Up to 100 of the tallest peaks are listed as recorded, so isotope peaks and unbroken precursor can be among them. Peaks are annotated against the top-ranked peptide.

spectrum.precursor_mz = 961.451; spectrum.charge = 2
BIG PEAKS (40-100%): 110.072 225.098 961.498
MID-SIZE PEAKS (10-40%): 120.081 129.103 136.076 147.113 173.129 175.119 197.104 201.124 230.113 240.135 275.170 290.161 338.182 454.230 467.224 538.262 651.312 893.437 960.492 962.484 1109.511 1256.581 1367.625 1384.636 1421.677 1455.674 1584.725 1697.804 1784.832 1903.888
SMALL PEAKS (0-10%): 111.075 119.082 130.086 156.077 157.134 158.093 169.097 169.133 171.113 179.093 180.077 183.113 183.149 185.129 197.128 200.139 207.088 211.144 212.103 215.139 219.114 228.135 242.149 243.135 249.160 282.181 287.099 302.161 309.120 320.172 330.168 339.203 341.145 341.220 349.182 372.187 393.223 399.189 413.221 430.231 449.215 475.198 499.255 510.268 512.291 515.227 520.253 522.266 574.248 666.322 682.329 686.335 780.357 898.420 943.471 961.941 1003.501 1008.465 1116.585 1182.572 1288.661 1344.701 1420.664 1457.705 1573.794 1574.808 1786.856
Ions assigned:
110.07 → Imm-H
111.08 → Imm-H M+1
120.08 → Imm-F
158.09 → y1-NH3
173.13 → int(SL-CO)
175.12 → y1
183.11 → int(SL-H2O)
197.10 → a2
201.12 → int(SL)
207.09 → b2-H2O
215.14 → int(LE-CO)
219.11 → int(FA)
225.10 → b2
243.14 → int(LE)
320.17 → b3-H2O
330.17 → int(SLE)
338.18 → b3
393.22 → y3
449.22 → b4-H2O
467.22 → b4
510.27 → a5
520.25 → b5-H2O
522.27 → y4
538.26 → b5
651.31 → y5
666.32 → b6
780.36 → y6
893.44 → y7
1008.47 → y8
1109.51 → y9
1256.58 → y10
1367.63 → y11-NH3
1384.64 → y11
1455.67 → y12
1584.73 → y13
1697.80 → y14
1784.83 → y15
Possible identities:
1. HSLEAQFTDLEEEFAR: 99%
Matched intensity: 55%
Bond coverage: 14 of 15
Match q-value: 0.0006
Neutral mass: 1920.887 Da
Order not fixed by the main ion series: F14-A15

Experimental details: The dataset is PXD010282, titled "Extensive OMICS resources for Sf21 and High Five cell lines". The study's record names Spodoptera frugiperda and Trichoplusia ni. Sample details: strain: Sf21; material: cells; extract: tryptic peptides, high pH reversed-phase prefractionated; method: MaxQuant Andromeda peak list, HCD FTMS. Proteolysis: trypsin. These are deconvoluted peaks, so an ion of higher charge, the precursor included, can appear at its 1+ m/z.